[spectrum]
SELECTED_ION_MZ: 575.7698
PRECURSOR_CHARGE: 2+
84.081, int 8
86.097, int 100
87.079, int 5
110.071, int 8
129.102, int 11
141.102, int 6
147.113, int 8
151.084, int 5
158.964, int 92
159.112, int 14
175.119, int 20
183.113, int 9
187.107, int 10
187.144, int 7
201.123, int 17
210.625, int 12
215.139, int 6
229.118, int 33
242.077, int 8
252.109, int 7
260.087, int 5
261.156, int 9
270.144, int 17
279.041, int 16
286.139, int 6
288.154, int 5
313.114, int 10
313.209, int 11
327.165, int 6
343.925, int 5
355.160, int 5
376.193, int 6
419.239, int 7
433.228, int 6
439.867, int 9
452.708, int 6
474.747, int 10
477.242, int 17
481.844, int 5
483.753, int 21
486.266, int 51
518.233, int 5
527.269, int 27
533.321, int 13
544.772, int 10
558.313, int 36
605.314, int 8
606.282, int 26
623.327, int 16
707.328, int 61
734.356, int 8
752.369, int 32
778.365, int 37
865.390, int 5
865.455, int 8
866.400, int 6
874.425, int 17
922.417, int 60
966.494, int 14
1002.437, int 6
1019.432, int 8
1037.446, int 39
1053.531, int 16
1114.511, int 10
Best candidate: LDGSATETSNR - 99%
Elemental formula: C44H75N15O21; Monoisotopic mass: 1149.5262 Da; Precursor mass error: -1.0 ppm; Cleavages seen: 9 of 10; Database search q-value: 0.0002; Protein match: Signal peptidase I (NCAV_0292, A0A2K5APB7); Position in protein: 192-202; Neutral mass: 1149.525 Da
Interpreted peaks:
175.119 y1
376.193 y3
477.242 y4
606.282 y5
707.328 y6
778.365 y7
865.390 y8
922.417 y9
1037.446 y10
229.118 b2
286.139 b3
452.708 y9-H2O(2+)
1019.432 y10-H2O
355.160 b4-H2O
201.123 a2
242.077 internal DGS-H2O
260.087 internal DGS
86.097 imm(L/I)

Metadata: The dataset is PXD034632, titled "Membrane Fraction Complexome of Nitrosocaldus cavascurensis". Species sampled: Candidatus Nitrosocaldus cavascurensis. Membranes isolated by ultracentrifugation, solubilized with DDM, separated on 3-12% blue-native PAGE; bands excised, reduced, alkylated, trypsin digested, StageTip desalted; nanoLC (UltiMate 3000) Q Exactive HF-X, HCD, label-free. Conditions of this sample: material: cell membrane fraction; medium: freshwater medium with 1 mM ammonium chloride and 1 mM pyruvate; setting: bioreactor batch culture at 68 °C, pH 7.0; extract: n-dodecyl-beta-D-maltoside solubilized membrane proteins, blue-native PAGE gel bands. The peptides result from digestion with trypsin. Fragment peaks have been charge-reduced to 1+ wherever their charge could be determined.